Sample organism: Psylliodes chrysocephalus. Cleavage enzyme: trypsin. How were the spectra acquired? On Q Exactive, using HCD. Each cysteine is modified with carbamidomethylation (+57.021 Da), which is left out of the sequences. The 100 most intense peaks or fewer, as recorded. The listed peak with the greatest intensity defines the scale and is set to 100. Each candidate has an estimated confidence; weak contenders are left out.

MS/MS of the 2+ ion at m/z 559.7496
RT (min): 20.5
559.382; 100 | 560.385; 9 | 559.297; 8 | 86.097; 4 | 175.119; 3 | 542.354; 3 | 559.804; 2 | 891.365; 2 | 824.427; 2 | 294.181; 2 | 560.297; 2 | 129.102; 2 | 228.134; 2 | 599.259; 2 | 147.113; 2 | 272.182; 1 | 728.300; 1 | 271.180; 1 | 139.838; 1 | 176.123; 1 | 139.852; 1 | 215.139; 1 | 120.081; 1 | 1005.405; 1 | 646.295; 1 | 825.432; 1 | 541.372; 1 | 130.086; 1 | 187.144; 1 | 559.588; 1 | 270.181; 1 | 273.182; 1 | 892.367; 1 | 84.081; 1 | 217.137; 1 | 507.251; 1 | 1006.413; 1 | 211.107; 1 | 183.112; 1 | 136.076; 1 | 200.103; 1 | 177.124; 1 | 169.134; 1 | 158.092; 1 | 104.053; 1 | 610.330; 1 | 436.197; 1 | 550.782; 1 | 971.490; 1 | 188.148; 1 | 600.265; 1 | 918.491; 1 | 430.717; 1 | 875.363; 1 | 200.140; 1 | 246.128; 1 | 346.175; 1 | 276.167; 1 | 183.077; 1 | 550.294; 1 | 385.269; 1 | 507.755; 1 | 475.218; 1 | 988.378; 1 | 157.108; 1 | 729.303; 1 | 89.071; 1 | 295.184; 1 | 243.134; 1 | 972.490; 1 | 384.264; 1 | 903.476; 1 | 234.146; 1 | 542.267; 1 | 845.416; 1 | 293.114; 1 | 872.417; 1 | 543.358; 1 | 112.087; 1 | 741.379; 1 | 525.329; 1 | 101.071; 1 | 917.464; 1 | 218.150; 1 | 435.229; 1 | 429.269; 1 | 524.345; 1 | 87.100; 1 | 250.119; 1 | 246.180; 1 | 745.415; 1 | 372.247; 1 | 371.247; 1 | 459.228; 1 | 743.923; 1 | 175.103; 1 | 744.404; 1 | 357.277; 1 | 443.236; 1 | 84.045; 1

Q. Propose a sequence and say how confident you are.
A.
1. INYEYCTR (high, 99%)

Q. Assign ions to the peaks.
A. immonium E-H2O = 84.05 | immonium L/I = 86.10 | immonium L/I M+1 = 87.10 | immonium R-NH3 = 112.09 | immonium Y = 136.08 | y1-H2O = 157.11 | y1-NH3 = 158.09 | y1 = 175.12 | a2 = 200.14 | b2-NH3 = 211.11 | b2 = 228.13 | y2 = 276.17 | y3 = 436.20 | y4 = 599.26 | y4 M+1 = 600.27 | y5 = 728.30 | y5 M+1 = 729.30 | y6 = 891.37 | y6 M+1 = 892.37 | y7-NH3 = 988.38 | y7 = 1005.41 | y7 M+1 = 1006.41

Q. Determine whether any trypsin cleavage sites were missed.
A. Zero missed sites.

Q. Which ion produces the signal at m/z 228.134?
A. m/z 228.134 is due to b2, that is, the first 2 residues (IN), charge 1+.